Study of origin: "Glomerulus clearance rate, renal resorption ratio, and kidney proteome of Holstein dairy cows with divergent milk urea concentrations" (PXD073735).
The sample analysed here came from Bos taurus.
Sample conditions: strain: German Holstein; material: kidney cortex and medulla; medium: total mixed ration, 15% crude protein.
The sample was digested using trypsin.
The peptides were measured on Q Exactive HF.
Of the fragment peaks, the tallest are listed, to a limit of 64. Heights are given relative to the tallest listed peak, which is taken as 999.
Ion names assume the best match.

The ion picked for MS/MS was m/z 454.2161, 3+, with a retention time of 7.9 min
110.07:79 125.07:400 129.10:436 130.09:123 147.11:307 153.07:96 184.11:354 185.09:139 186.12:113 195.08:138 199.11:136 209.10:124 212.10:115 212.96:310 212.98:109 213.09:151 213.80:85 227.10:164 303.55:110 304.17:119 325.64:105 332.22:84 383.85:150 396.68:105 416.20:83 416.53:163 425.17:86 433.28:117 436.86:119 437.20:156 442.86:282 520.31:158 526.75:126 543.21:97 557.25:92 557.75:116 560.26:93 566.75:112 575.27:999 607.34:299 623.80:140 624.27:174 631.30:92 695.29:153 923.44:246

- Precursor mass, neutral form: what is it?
  1359.626 Da, calculated as (m/z − 1.00728) × 3.

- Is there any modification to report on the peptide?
  None to report.

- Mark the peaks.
  y11^2 (575.27); y1-H2O (129.10); a2 (184.11); y1 (147.11); y6 (607.34); y9 (923.44); internal PE (227.10); y5 (520.31); y11^3 (383.85); y12^2 (623.80); b2-NH3 (195.08); internal PE-CO (199.11); y10^2 (526.75); y1-NH3 (130.09); y6^2 (304.17); y4 (433.28); b2 (212.10); internal GK (186.12); internal PENSD (543.21); y12^3 (416.20)

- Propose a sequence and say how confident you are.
  NPPENSDSSTGKK
Confidence in the match: confident